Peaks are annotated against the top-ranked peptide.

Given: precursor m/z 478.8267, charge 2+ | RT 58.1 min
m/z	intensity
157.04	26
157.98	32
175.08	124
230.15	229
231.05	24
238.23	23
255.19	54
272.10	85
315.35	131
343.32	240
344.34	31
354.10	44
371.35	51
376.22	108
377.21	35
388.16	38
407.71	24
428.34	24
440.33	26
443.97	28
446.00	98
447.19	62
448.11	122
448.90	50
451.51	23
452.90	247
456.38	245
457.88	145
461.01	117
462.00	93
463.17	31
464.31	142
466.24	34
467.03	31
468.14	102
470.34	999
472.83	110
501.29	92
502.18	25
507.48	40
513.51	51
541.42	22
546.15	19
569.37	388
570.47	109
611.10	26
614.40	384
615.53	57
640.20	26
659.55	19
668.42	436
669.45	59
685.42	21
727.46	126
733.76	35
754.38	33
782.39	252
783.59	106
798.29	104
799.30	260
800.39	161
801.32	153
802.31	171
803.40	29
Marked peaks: 175.08 y1, 388.16 y4, 501.29 y5, 614.40 y6, 343.32 b1, 456.38 b2, 569.37 b3, 668.42 b4, 782.39 b6, 157.04 y1-H2O, 157.98 y1-NH3, 272.10 y3-NH3, 315.35 a1, 428.34 a2, 541.42 a3, 502.18 y5 M+1, 570.47 b3 M+1, 615.53 y6 M+1, 669.45 b4 M+1, 783.59 b6 M+1
ID: [TMT6plex]-ILLVGGR, probability 0.98
Chemical formula: C41[13C]4H82N11[15N]O10; Mass error: +0.7 ppm; Share of listed intensity explained: 40%; Cleavages seen: 5 of 6; Source protein: Kelch-like protein 34 (KLHL34, Q8N239); Protein's organism: Homo sapiens; Precursor neutral mass: 955.639 Da

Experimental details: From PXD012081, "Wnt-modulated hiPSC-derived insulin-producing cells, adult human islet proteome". Source organism: Homo sapiens. The peptides result from digestion with trypsin. Instrument used: Orbitrap Fusion. Fragmentation used: CID. Low-resolution MS/MS; allow 0.5 m/z on fragment masses.